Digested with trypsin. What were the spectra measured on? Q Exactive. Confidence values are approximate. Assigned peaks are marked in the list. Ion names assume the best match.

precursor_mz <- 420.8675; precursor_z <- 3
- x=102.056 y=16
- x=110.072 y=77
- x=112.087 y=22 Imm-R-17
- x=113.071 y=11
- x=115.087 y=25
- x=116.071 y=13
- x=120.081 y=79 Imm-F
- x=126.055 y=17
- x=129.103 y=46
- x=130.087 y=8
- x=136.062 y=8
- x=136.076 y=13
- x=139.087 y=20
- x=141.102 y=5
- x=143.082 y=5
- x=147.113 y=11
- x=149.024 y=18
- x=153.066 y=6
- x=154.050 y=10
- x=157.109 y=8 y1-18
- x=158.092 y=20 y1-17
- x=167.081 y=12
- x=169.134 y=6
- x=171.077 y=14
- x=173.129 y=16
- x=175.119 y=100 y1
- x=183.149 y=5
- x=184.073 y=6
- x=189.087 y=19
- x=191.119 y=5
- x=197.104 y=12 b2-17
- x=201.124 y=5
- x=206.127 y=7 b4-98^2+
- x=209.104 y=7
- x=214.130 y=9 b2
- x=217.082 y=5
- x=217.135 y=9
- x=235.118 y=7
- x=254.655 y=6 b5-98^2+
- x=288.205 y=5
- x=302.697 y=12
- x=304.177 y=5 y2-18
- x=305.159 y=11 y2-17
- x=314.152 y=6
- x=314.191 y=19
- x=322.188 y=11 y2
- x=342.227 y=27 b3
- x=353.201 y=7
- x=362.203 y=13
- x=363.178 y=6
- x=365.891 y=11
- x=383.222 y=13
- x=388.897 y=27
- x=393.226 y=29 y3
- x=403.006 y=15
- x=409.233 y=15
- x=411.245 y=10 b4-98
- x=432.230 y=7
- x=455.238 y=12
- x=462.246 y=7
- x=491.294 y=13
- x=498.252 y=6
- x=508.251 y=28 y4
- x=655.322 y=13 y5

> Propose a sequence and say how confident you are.
GRKS[Phospho]PFDAFR (near certain)